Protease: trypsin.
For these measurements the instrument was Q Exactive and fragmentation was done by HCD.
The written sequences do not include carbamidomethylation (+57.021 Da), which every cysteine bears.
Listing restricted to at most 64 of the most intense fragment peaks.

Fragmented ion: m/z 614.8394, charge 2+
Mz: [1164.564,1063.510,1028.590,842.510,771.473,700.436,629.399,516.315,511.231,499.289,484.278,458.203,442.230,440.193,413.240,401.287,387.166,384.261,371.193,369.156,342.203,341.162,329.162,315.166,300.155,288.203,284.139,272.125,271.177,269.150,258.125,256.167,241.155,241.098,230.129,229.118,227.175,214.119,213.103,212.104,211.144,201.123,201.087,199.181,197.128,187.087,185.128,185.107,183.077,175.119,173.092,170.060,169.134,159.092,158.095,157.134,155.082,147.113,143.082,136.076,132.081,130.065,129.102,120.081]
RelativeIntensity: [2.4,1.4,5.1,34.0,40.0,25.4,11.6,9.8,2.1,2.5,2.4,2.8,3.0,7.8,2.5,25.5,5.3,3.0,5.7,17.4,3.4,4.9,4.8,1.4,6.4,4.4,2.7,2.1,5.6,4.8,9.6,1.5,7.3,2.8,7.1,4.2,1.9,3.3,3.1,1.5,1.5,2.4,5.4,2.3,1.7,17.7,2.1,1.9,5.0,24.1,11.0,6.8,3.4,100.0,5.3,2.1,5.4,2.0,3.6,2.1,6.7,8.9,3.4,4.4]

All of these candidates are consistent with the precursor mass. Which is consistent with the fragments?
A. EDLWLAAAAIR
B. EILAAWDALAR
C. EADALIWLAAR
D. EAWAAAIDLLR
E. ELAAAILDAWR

The answer is D. The counts of b and y ions that match are 2 for A, 1 for B, 4 for C, 12 for D and 1 for E.

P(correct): 99%
Ion assignments:
- 143.082: int. AA
- 157.134: int. AI-CO
- 159.092: imm. W
- 173.092: a(2)+
- 175.119: y(1)+
- 183.077: b(2)-H2O+
- 185.128: int. AI
- 199.181: int. LL-CO
- 201.087: b(2)+
- 201.123: int. ID-CO
- 214.119: int. AAA
- 227.175: int. LL
- 229.118: int. ID
- 230.129: int. AW-CO
- 256.167: int. AAI
- 258.125: int. AW
- 271.177: y(2)-NH3+
- 288.203: y(2)+
- 300.155: int. AID
- 329.162: int. AWA
- 342.203: int. IDL
- 369.156: b(3)-H2O+
- 371.193: int. AAID
- 384.261: y(3)-NH3+
- 387.166: b(3)+
- 401.287: y(3)+
- 413.240: int. AIDL
- 440.193: b(4)-H2O+
- 458.203: b(4)+
- 499.289: y(4)-NH3+
- 511.231: b(5)-H2O+
- 516.315: y(4)+
- 629.399: y(5)+
- 700.436: y(6)+
- 771.473: y(7)+
- 842.510: y(8)+
- 1028.590: y(9)+